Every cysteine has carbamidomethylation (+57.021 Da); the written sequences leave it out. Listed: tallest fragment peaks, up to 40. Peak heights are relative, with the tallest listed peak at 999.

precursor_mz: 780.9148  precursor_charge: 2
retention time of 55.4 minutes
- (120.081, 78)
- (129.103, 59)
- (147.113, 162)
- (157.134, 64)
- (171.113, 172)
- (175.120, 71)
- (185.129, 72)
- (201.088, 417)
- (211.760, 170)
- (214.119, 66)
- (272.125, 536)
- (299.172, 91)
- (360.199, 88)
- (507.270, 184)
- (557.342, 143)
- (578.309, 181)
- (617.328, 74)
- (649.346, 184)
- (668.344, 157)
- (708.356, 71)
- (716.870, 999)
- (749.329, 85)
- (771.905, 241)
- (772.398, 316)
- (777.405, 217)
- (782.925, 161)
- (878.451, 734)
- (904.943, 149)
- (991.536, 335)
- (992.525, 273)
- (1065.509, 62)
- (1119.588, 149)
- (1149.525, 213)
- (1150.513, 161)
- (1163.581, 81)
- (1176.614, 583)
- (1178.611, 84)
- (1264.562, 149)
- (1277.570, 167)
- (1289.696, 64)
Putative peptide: AEALGQITQAAFGQR, confident
Modifications: none | Theoretical neutral mass: 1559.8056 Da | Mass error: +6.0 ppm | Cleavages seen: 12 of 14 | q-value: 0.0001 | From protein: Ribosomal RNA small subunit methyltransferase A (rsmA, Q57E58) | Species: Brucella abortus | Observed mass: 1559.815 Da | Stretches of unproven order: A1-E2, G13-Q14
Matched peaks:
120.081: Imm-F
157.134: int(AL-CO)
171.113: int(LG)
175.120: y1
185.129: int(AL)
201.088: b2
272.125: b3
299.172: int(LGQ)
360.199: y3
507.270: y4
578.309: y5
649.346: y6
771.905: prec-H2O++
772.398: prec-NH3++
777.405: y7
878.451: y8
991.536: y9
1119.588: y10
1176.614: y11
1289.696: y12

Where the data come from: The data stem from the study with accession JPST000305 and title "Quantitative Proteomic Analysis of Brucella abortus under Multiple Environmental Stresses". The origin of the sample is Brucella abortus. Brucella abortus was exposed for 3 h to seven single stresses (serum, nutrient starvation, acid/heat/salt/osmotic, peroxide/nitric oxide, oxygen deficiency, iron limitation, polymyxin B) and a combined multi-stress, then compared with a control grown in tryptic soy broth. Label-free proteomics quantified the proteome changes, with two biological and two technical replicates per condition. Sample conditions: strain: 104-M; material: cells. Digestion was done with trypsin. Note that the instrument was Q Exactive.